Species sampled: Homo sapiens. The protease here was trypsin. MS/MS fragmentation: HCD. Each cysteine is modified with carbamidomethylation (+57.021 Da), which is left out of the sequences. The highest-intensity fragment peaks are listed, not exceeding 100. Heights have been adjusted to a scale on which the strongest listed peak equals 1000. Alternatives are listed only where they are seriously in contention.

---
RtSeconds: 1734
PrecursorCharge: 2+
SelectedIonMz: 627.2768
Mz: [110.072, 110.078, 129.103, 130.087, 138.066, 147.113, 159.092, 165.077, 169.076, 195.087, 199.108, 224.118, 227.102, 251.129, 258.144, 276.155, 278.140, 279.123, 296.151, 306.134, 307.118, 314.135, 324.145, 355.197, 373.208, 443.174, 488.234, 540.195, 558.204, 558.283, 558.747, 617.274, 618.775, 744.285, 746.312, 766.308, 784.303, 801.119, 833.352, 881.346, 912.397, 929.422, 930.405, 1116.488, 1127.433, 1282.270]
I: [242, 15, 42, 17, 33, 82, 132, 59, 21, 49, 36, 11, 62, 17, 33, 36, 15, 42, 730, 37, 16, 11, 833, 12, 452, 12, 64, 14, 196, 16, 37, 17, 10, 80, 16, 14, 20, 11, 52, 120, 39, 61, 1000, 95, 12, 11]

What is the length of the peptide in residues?
10 residues long.

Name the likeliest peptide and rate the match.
{"HWPSEQ[Deamidated]DPEK": "secure"}

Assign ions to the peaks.
147.113 = y1 +K, 276.155 = y2 +E, 373.208 = y3 +P, 488.234 = y4 +D, 617.274 = y5 +Q[Deamidated], 746.312 = y6 +E, 833.352 = y7 +S, 930.405 = y8 +P, 1116.488 = y9 +W, 558.747 = y9++, 324.145 = b2 +HW, 766.308 = b6, 881.346 = b7 +D, 129.103 = y1-H2O, 130.087 = y1-NH3, 258.144 = y2-H2O, 355.197 = y3-H2O, 912.397 = y8-H2O, 306.134 = b2-H2O, 296.151 = a2, 199.108 = int PE-CO, 227.102 = int PE, 314.135 = int PSE, 443.174 = int PSEQ[Deamidated], 558.204 = int PSEQ[Deamidated]D, 110.072 = H immonium, 159.092 = W immonium

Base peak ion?
Ion y8 is the peak at m/z 930.405: the last 8 residues (PSEQDPEK), charge 1+.

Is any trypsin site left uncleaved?
None.

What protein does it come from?
Proline-rich acidic protein 1 (PRAP1, Q96NZ9), residues 34 to 43.